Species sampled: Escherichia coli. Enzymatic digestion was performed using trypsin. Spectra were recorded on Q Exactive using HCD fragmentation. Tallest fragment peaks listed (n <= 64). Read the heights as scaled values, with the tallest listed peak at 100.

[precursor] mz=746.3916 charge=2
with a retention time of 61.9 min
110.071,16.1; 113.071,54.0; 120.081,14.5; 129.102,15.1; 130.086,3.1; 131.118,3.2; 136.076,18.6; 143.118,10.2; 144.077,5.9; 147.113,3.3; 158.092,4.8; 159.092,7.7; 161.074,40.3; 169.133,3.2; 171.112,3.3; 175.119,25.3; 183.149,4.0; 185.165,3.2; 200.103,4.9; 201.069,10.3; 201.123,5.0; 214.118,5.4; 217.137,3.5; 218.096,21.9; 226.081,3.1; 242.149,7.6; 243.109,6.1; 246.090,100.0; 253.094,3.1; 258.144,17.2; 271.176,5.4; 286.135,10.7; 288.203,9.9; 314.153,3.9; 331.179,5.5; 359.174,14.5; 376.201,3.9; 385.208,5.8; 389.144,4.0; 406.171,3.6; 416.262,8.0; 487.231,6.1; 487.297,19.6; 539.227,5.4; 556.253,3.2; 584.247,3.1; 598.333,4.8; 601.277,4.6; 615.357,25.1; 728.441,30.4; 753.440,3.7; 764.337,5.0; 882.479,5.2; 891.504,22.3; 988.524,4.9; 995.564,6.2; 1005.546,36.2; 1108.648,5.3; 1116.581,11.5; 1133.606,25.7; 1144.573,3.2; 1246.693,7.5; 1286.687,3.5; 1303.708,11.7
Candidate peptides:
- [Carbamidomethyl]-MGLQNYLQAQIR - probable
Theoretical neutral mass: 1490.7664 Da; Source protein: Bacterioferritin (bfr, P0ABD3); Position in protein: 144-155; Organism: Escherichia coli; Observed mass: 1490.769 Da
Matched peaks:
110.071,16.1 [?]; 113.071,54.0 [?]; 120.081,14.5 [?]; 129.102,15.1 [?]; 130.086,3.1 [?]; 131.118,3.2 [?]; 136.076,18.6 [imm Y]; 143.118,10.2 [int. GL-CO]; 144.077,5.9 [?]; 147.113,3.3 [?]; 158.092,4.8 [y1-NH3]; 159.092,7.7 [?]; 161.074,40.3 [a1]; 169.133,3.2 [?]; 171.112,3.3 [int. GL]; 175.119,25.3 [y1]; 183.149,4.0 [?]; 185.165,3.2 [?]; 200.103,4.9 [int. QA]; 201.069,10.3 [?]; 201.123,5.0 [?]; 214.118,5.4 [?]; 217.137,3.5 [?]; 218.096,21.9 [a2]; 226.081,3.1 [?]; 242.149,7.6 [int. LQ]; 243.109,6.1 [int. QN]; 246.090,100.0 [b2]; 253.094,3.1 [?]; 258.144,17.2 [?]; 271.176,5.4 [y2-NH3]; 286.135,10.7 [?]; 288.203,9.9 [y2]; 314.153,3.9 [?]; 331.179,5.5 [a3]; 359.174,14.5 [b3]; 376.201,3.9 [?]; 385.208,5.8 [?]; 389.144,4.0 [?]; 406.171,3.6 [int. QNY]; 416.262,8.0 [y3]; 487.231,6.1 [b4]; 487.297,19.6 [y4]; 539.227,5.4 [?]; 556.253,3.2 [?]; 584.247,3.1 [b5-NH3]; 598.333,4.8 [y5-NH3]; 601.277,4.6 [b5]; 615.357,25.1 [y5]; 728.441,30.4 [y6]; 753.440,3.7 [?]; 764.337,5.0 [b6]; 882.479,5.2 [?]; 891.504,22.3 [y7]; 988.524,4.9 [y8-NH3]; 995.564,6.2 [?]; 1005.546,36.2 [y8]; 1108.648,5.3 [?]; 1116.581,11.5 [y9-NH3]; 1133.606,25.7 [y9]; 1144.573,3.2 [?]; 1246.693,7.5 [y10]; 1286.687,3.5 [y11-NH3]; 1303.708,11.7 [y11]